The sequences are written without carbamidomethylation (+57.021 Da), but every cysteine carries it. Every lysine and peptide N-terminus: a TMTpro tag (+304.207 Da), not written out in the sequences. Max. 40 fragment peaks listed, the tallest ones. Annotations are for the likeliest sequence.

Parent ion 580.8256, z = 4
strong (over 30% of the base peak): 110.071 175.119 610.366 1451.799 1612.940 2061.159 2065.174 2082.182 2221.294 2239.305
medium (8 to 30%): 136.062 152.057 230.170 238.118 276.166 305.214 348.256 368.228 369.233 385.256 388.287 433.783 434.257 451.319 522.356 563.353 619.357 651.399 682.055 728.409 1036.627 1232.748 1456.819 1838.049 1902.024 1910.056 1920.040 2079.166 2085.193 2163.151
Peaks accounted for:
175.119	y1
305.214	tag ion
368.228	y3-NH3
385.256	y3
433.783	b2++
434.257	b1
610.366	y5
1612.940	b9-H3PO4
1838.049	b11-H3PO4
Candidates, best first:
1. EKPQPGRQT(ph)PQPLR (high, 90%)
Monoisotopic mass: 2319.2710 Da; Error: +1.0 ppm; Explained intensity: 29%; Cleavages seen: 5 of 13; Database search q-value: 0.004; Protein: Rho GTPase-activating protein 21 (Arhgap21, A0A8I6GDA1); Residues: 742-755; Neutral mass: 2319.273 Da

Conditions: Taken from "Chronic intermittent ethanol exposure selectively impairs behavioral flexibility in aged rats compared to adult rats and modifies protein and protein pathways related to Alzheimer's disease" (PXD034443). In terms of species, the sample is from Rattus norvegicus. Conditions of this sample: material: hippocampus; time: aged (70 weeks old at start); extract: phosphopeptide enrichment; tmt mix: ethanol gavage and water gavage rats; fraction: 4. The digest was prepared with trypsin. Acquisition instrument: Q Exactive HF.